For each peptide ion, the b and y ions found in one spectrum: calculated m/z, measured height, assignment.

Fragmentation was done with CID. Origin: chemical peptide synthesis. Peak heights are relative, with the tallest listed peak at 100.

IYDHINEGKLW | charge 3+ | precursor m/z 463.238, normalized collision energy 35
205.097 6 y1
277.155 10 b2
318.181 3 y2
321.666 1 b5^2
373.695 3 y6^2
378.687 3 b6^2
430.237 3 y7^2
443.209 4 b7^2
498.767 4 y8^2
503.298 7 y4
529.241 6 b4
535.767 3 b9^2
556.280 79 y9^2
592.309 15 b10^2
632.340 5 y5
637.812 100 y10^2
642.325 3 b5
746.383 6 y6
859.467 2 y7

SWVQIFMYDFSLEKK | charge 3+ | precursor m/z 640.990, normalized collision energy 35
274.119 14 b2
275.208 2 y2
373.187 4 b3
614.330 1 b5
654.321 5 y10^2
710.863 7 y11^2
774.892 24 y12^2
824.426 100 y13^2
917.466 1 y14^2

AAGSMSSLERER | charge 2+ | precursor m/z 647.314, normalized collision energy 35
200.103 3 b3
287.135 11 b4
304.162 29 y2
395.214 8 y6^2
418.175 9 b5
438.730 14 y7^2
460.263 65 y3
495.737 6 b10^2
504.251 20 y8^2
547.767 19 y9^2
560.259 3 b11^2
576.277 47 y10^2
589.305 11 y4
592.240 3 b7
611.796 23 y11^2
702.389 8 y5
705.324 4 b8
789.421 13 y6
834.366 16 b9
876.453 18 y7
990.467 52 b10
1007.494 4 y8
1094.526 3 y9
1119.510 100 b11

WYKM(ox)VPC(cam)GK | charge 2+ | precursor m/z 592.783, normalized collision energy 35
204.134 2 y2
350.150 13 b2
354.164 1 y6^2
364.165 3 y3
418.212 28 y7^2
461.218 68 y4
478.245 5 b3
499.744 15 y8^2
560.286 100 y5
625.280 5 b4
707.321 47 y6
724.349 28 b5
821.401 2 b6
835.416 48 y7
981.432 4 b7
998.480 7 y8
1038.454 3 b8

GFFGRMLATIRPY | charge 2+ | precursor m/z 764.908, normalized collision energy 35
279.134 11 y2
352.166 2 b3
409.187 2 b4
417.248 1 y7^2
435.235 6 y3
482.768 3 y8^2
491.252 2 b9^2
547.794 1 b10^2
548.319 8 y4
560.818 2 y9^2
565.288 13 b5
589.329 4 y10^2
625.845 100 b11^2
649.367 15 y5
662.863 6 y11^2
674.371 66 b12^2
696.329 4 b6
720.404 25 y6
736.398 17 y12^2
809.413 7 b7
833.488 17 y7
880.450 12 b8
964.528 34 y8
981.497 14 b9
1094.582 17 b10
1250.683 2 b11

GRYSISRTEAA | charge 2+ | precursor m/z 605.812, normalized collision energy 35
214.130 10 b2
332.674 2 b6^2
377.193 4 b3
391.182 1 y4
410.725 25 b7^2
461.249 9 b8^2
464.225 5 b4
499.251 4 y9^2
525.770 100 b9^2
547.283 19 y5
561.289 21 b10^2
577.309 20 b5
634.315 31 y6
664.341 9 b6
747.400 17 y7
820.442 2 b7
834.432 36 y8
997.495 49 y9